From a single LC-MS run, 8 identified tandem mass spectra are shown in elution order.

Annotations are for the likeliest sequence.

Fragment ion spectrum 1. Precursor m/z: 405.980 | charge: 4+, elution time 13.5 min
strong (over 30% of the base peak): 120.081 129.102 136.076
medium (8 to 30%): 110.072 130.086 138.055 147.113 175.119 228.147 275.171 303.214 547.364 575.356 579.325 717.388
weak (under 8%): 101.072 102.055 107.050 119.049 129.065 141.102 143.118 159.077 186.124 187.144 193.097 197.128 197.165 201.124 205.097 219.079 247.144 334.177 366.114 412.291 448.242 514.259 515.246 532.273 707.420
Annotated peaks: 101.072 Q immonium | 102.055 E immonium | 129.102 y1-18 | 130.086 y1-17 | 136.076 Y immonium | 147.113 y1 | 201.124 y2-17 | 275.171 y3 | 334.177 internal LGY | 412.291 b4 | 514.259 y5-18 | 515.246 y5-17 | 532.273 y5 | 547.364 a5 | 575.356 b5 | 717.388 y7
Top hit: KILGYIN[Deamidated]TGKQEGAK [0.90]
Mods: deamidation on N7; Intensity explained: 56%

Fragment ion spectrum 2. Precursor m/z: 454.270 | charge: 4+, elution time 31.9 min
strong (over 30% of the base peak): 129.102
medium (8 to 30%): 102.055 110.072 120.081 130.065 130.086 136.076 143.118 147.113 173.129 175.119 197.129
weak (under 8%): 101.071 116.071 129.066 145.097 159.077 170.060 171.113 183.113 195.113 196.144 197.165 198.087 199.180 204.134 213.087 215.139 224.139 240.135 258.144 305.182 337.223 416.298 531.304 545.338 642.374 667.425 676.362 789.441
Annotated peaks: 102.055 E immonium | 129.102 y1-18 | 130.086 y1-17 | 145.097 y4(3+) | 147.113 y1 | 204.134 y2 | 305.182 y3 | 676.362 y6 | 789.441 y7
Top hit: KIGLETVGVKINEKTGK [0.90]
Mods: none; Intensity explained: 44%

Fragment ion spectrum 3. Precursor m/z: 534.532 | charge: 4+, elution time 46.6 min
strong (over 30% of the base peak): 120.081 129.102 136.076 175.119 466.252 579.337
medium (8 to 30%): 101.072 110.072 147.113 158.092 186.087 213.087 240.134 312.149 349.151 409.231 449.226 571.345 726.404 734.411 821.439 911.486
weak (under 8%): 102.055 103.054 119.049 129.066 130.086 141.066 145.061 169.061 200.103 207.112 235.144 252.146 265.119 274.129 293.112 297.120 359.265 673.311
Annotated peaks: 101.072 Q immonium | 102.055 a1 | 110.072 H immonium | 120.081 F immonium | 136.076 Y immonium | 158.092 y1-17 | 175.119 y1 | 186.087 internal NA | 240.134 b2-18 | 265.119 internal YE-28 | 293.112 internal YE | 349.151 internal NAY | 409.231 y3 | 449.226 y4-17 | 466.252 y4 | 579.337 y5 | 726.404 y6 | 911.486 y8
Top hit: EKKVVYENAYGQFIGPHR [0.90]
Mods: none; Intensity explained: 69%

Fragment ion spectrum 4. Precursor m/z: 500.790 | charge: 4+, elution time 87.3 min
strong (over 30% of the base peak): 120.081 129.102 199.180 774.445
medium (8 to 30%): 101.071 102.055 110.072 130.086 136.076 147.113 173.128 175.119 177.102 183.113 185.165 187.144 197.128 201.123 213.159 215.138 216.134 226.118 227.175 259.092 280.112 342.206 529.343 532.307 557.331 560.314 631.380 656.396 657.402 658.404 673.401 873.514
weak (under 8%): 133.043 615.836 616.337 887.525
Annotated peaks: 101.071 Q immonium | 102.055 E immonium | 129.102 y1-18 | 130.086 y1-17 | 147.113 y1 | 216.134 b2 | 532.307 y4 | 557.331 b5 | 615.836 y10(2+) | 616.337 y10(2+)+i | 631.380 y5 | 656.396 b6 | 657.402 b6+i | 873.514 y7
Top hit: SKLVEVIEEVNKVKQEK picked at isotope +1 [0.90]
Mods: none; Intensity explained: 35%

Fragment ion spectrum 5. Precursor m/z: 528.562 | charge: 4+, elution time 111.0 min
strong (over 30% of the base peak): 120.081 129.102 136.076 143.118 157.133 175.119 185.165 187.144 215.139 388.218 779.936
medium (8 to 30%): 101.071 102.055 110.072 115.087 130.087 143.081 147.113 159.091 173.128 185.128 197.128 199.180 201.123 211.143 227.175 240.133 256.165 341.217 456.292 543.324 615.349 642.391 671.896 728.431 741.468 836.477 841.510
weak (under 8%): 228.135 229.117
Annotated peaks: 101.071 Q immonium | 102.055 E immonium | 157.133 a2 | 175.119 y1 | 185.128 b2 | 256.165 b3 | 671.896 y11(2+) | 779.936 y13(2+) | 836.477 y14(2+)
Top hit: AIAALISEKLETLRNQGKR [0.90]
Mods: none; Intensity explained: 26%

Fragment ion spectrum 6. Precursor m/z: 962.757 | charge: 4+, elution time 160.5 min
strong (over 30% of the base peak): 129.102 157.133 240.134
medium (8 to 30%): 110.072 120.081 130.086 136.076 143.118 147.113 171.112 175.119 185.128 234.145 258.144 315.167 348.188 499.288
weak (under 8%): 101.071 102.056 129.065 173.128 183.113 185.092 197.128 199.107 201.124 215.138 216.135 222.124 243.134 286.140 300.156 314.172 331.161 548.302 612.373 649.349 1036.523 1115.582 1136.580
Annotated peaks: 102.056 E immonium | 129.102 y1-18 | 130.086 y1-17 | 147.113 y1 | 157.133 a2 | 185.128 b2 | 216.135 y2-18 | 234.145 y2 | 300.156 internal GIE | 314.172 b3 | 315.167 internal EKG | 331.161 y3-17 | 348.188 y3 | 499.288 b5 | 548.302 y5 | 612.373 b6 | 649.349 y6 | 1036.523 y28(3+)
Top hit: ALEKGIEILTDM[Oxidation]SRPVELSDRETLLNSATTSLNSK [0.90]
Mods: oxidation on M12; Intensity explained: 59%

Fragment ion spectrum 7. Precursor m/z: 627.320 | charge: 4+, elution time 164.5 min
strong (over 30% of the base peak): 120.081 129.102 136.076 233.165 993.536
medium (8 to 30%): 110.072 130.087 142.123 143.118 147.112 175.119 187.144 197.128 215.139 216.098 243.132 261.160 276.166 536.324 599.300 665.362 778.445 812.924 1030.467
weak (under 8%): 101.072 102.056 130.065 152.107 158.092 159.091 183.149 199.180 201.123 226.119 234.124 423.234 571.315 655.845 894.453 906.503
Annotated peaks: 101.072 Q immonium | 102.056 E immonium | 110.072 H immonium | 120.081 F immonium | 136.076 Y immonium | 158.092 y1-17 | 175.119 y1 | 187.144 a2 | 197.128 b2-18 | 215.139 b2 | 243.132 internal LE | 276.166 y2 | 599.300 y9(2+) | 655.845 y10(2+) | 812.924 y13(2+) | 894.453 y14(2+)
Top hit: LTLEN[Deamidated]FYSNLILQHEERETR [0.85]; alternatively anything else [0.15]
Mods: deamidation on N5; Intensity explained: 51%

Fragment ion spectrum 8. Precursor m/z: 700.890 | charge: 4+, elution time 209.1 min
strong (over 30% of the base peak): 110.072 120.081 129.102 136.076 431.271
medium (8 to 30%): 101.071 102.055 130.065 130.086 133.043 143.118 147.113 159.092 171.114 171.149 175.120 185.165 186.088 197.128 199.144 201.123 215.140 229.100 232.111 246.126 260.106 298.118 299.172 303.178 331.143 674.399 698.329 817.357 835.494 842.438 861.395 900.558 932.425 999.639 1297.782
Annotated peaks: 101.071 Q immonium | 129.102 y1-18 | 130.086 y1-17 | 133.043 a1 | 136.076 Y immonium | 143.118 internal VA-28 | 147.113 y1 | 171.114 internal VA | 171.149 internal VV-28 | 186.088 internal GQ | 199.144 internal VV | 232.111 a2 | 260.106 b2 | 299.172 internal IGQ | 331.143 b3 | 431.271 y3 | 674.399 y5 | 698.329 b8 | 835.494 y14(2+) | 861.395 b9 | 900.558 y7 | 932.425 b10 | 999.639 y8 | 1297.782 y11
Top hit: C[Carbamidomethyl]VAVGPGGYAVVVC[Carbamidomethyl]IGQIVLLKDQRK picked at isotope +1 [0.90]
Mods: carbamidomethylation on C1 and carbamidomethylation on C14; Intensity explained: 61%

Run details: Organism: Homo sapiens. Sample details: strain: HUVEC (primary human umbilical vein endothelial cells); material: endothelial cells; extract: cytoplasmic protein fraction; treatment: untreated control; method: Q Exactive, data-dependent acquisition, label-free. Digestion protease: trypsin. These are HCD spectra.